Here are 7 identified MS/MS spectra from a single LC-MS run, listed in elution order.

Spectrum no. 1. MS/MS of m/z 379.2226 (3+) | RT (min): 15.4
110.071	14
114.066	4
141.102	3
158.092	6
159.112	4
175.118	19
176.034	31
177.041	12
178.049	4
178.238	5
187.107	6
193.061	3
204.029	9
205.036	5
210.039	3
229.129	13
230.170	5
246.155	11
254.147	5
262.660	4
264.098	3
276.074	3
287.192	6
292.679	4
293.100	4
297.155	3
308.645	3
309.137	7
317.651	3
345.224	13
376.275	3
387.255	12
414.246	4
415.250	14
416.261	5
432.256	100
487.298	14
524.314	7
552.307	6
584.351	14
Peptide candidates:
#1 (+229.16)-GQHPAQLR: 99%
Precursor error: -0.1 ppm
Share of listed intensity explained: 32%
Bonds covered: 6 of 7
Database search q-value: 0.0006
Protein: Pyrroline-5-carboxylate reductase (PYCR3, A0ABI7VU80)
Organism: Felis catus
Neutral mass: 1134.646 Da
Residues whose order the peaks leave open: Q6-L7
Peak identities: 175.118: y1 | 416.261: y3 | 487.298: y4 | 584.351: y5 | 292.679: y5^2+ | 287.192: b1 | 415.250: b2 | 552.307: b3 | 158.092: y1-17 | 387.255: a2 | 524.314: a3 | 297.155: internal-PAQ | 110.071: imm H | 230.170: intact tag

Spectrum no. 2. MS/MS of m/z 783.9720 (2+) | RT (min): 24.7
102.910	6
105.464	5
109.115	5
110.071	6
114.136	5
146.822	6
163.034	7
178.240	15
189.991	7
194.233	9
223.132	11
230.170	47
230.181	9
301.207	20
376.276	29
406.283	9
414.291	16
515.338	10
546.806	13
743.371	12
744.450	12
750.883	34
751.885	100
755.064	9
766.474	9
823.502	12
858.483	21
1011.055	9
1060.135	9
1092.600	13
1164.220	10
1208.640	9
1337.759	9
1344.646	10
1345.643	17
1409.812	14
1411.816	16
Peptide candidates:
#1 (+229.16)-ALTQTGGPHVK(+229.16): 99%
Precursor error: -0.0 ppm
Share of listed intensity explained: 37%
Bonds covered: 8 of 10
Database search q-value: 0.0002
Protein: Calponin-homology (CH) domain-containing protein (FLNA, A0ABI7VSR4)
Organism: Felis catus
Neutral mass: 1565.929 Da
Residues whose order the peaks leave open: Q4-T5, P8-H9
Peak identities: 376.276: y1 | 766.474: y5 | 823.502: y6 | 301.207: b1 | 414.291: b2 | 515.338: b3 | 744.450: b5 | 858.483: b7 | 1092.600: b9 | 546.806: b9^2+ | 110.071: imm H | 230.170: intact tag

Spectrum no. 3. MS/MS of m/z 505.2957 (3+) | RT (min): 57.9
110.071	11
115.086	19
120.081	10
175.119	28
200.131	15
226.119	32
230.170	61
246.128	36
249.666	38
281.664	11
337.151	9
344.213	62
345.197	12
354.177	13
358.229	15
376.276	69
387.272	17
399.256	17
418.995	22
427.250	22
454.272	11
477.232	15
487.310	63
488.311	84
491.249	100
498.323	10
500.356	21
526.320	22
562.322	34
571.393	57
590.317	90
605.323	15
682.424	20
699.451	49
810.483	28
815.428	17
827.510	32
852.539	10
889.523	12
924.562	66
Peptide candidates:
#1 (+229.16)-NM(+15.99)VPQQALVIR: 99%
Precursor error: +0.2 ppm
Share of listed intensity explained: 61%
Bonds covered: 9 of 10
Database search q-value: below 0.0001
Neutral mass: 1512.865 Da
Residues whose order the peaks leave open: V9-I10
Peak identities: 175.119: y1 | 387.272: y3 | 500.356: y4 | 571.393: y5 | 699.451: y6 | 827.510: y7 | 924.562: y8 | 344.213: b1 | 491.249: b2 | 590.317: b3 | 815.428: b5 | 682.424: y6-17 | 810.483: y7-17 | 454.272: y8-17^2+ | 427.250: b2-64 | 526.320: b3-64 | 562.322: a3 | 226.119: internal-PQ | 354.177: internal-PQQ | 230.170: intact tag

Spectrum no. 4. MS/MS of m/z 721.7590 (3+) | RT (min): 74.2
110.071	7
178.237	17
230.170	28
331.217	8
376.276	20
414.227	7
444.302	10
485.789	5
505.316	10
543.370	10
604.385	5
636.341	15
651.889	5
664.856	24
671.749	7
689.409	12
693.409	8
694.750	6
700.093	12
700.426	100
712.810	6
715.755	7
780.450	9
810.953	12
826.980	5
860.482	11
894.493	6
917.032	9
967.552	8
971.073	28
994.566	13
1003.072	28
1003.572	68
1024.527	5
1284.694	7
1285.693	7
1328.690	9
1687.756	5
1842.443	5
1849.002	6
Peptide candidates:
#1 (+229.16)-TLVWSEK(+229.16)EQVEK(+229.16): 99%
Precursor error: -0.2 ppm
Share of listed intensity explained: 26%
Bonds covered: 7 of 11
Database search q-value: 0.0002
Protein: Leukotriene A(4) hydrolase (LTA4H, A0ABI7XWI5)
Organism: Felis catus
Neutral mass: 2162.255 Da
Residues whose order the peaks leave open: W4-K7, E8-Q9
Peak identities: 376.276: y1 | 505.316: y2 | 604.385: y3 | 810.953: y9^2+ | 860.482: y10^2+ | 917.032: y11^2+ | 331.217: b1 | 444.302: b2 | 543.370: b3 | 651.889: b7^2+ | 780.450: b9^2+ | 894.493: b11^2+ | 715.755: parent-18^3+ | 230.170: intact tag

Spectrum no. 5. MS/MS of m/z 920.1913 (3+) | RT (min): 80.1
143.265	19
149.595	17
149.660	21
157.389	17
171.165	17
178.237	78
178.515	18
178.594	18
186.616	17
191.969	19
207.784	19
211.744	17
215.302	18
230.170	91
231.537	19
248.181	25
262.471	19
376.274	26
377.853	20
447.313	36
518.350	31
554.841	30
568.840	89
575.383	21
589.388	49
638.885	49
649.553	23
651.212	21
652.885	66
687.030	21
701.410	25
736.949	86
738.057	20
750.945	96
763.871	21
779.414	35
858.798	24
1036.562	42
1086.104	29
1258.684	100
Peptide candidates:
#1 (+229.16)-TETFAK(+229.16)PAPVPGESEAVAAAK(+229.16): 90%
Precursor error: -0.0 ppm
Share of listed intensity explained: 46%
Bonds covered: 9 of 20
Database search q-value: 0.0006
Protein: General vesicular transport factor p115 (USO1, A0ABI7X9N0)
Organism: Felis catus
Neutral mass: 2757.552 Da
Residues whose order the peaks leave open: T1-A5, P7-A8, P11-V17
Peak identities: 376.274: y1 | 447.313: y2 | 518.350: y3 | 589.388: y4 | 1258.684: y11 | 779.414: b5 | 568.840: b6^2+ | 652.885: b8^2+ | 701.410: b9^2+ | 750.945: b10^2+ | 230.170: intact tag

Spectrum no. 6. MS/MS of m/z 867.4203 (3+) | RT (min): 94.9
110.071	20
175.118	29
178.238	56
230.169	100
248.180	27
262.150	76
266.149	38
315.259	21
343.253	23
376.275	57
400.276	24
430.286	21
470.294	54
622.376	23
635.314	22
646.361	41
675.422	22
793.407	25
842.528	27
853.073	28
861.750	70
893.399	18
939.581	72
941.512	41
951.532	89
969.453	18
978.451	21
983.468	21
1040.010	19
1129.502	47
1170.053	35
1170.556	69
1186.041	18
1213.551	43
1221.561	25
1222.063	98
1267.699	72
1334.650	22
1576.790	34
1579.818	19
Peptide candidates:
#1 (+229.16)-LSSEMNTSTVNSAREELMESR: 90%
Precursor error: -1.2 ppm
Share of listed intensity explained: 39%
Bonds covered: 8 of 20
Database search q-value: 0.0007
Protein: Lamin B1 (LMNB1, A0ABI7YMP2)
Organism: Felis catus
Neutral mass: 2599.239 Da
Residues whose order the peaks leave open: S3-E4, M5-R14, M18-E19
Peak identities: 175.118: y1 | 262.150: y2 | 635.314: y5 | 893.399: y7 | 1129.502: y20^2+ | 343.253: b1 | 430.286: b2 | 646.361: b4 | 983.468: b16^2+ | 1040.010: b17^2+ | 1170.053: b19^2+ | 315.259: a1 | 861.750: parent-17^3+ | 230.169: intact tag | 1170.556: b19^2+ iso1

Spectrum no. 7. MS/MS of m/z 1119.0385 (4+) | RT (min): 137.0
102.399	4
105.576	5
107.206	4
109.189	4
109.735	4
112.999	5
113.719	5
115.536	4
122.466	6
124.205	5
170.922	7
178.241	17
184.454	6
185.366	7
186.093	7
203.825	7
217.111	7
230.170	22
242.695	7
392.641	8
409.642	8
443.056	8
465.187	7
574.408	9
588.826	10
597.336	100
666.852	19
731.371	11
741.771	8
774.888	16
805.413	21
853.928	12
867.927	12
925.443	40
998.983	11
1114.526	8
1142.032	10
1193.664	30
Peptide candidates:
#1 (+229.16)-GC(+57.02)NIK(+229.16)GEDESWDFGTGAGFYVDATEDPWK(+229.16)TNYR: 90%
Precursor error: -0.3 ppm
Share of listed intensity explained: 67%
Bonds covered: 9 of 32
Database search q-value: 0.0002
Protein: S-formylglutathione hydrolase (ESD, A0ABI7ZFB1)
Organism: Felis catus
Neutral mass: 4472.125 Da
Residues whose order the peaks leave open: G1-D8, G14-A17, G18-D22, A23-D26, P27-R33
Peak identities: 1193.664: y7 | 597.336: y7^2+ | 805.413: y11^2+ | 666.852: b8^2+ | 731.371: b9^2+ | 774.888: b10^2+ | 867.927: b11^2+ | 925.443: b12^2+ | 998.983: b13^2+ | 1142.032: b17^2+ | 588.826: y7-17^2+ | 853.928: y12-18^2+ | 1114.526: parent-18^4+ | 230.170: intact tag

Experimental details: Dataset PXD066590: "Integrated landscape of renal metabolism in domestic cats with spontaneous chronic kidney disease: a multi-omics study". Sample organism: Felis catus. Conditions of this sample: material: kidney medulla. The proteins had been digested by trypsin. Spectrometer: Orbitrap Fusion Lumos.